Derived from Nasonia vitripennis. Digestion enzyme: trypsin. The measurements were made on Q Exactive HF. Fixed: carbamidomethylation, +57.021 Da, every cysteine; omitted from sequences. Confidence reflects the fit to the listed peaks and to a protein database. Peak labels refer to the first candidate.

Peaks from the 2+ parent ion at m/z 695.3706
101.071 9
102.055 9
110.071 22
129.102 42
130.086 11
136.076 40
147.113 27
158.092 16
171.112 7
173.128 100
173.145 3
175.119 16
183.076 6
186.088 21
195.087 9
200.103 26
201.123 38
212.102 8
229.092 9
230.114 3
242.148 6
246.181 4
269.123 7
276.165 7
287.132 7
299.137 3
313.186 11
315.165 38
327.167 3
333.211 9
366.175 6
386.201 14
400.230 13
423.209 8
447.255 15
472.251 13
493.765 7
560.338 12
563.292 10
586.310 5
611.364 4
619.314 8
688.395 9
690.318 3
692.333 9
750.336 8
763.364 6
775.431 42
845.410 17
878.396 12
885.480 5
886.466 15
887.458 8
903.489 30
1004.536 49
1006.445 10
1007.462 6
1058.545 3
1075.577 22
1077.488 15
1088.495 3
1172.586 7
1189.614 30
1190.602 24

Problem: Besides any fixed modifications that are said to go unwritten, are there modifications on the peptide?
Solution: Nope.

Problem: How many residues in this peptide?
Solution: Residues: 13.

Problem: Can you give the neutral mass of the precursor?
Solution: A neutral mass of 1388.727 Da follows from (m/z − 1.00728) × 2.

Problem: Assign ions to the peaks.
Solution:
173.128 a2
1004.536 y9
775.431 y7
129.102 y1-H2O
315.165 b3
201.123 b2
1189.614 y11
903.489 y8
147.113 y1
1075.577 y10
186.088 internal NA
158.092 internal NA-CO
447.255 y4
886.466 y8-NH3
386.201 b4
560.338 y5
130.086 y1-NH3
101.071 imm(Q)
688.395 y6
333.211 y3
212.102 internal TQ-H2O
1172.586 y11-NH3
493.765 y9-H2O^2
269.123 internal NAT-H2O
287.132 internal NAT
242.148 internal QL
885.480 y8-H2O
586.310 y11-H2O^2
246.181 y2
230.114 internal TQ
1058.545 y10-NH3

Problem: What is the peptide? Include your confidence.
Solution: {"SINATQSQLNSVK": "99%"}

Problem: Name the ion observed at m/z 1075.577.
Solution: m/z 1075.577 = y10; the last 10 residues (ATQSQLNSVK), charge 1+.

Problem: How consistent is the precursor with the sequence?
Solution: The mass error is +0.5 ppm, as the calculated m/z is 695.3703.

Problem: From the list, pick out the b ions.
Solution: b2, b3 and b4.

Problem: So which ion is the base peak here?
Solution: Ion: a2. m/z: 173.128. Corresponds to the first 2 residues (SI), charge 1+, minus CO.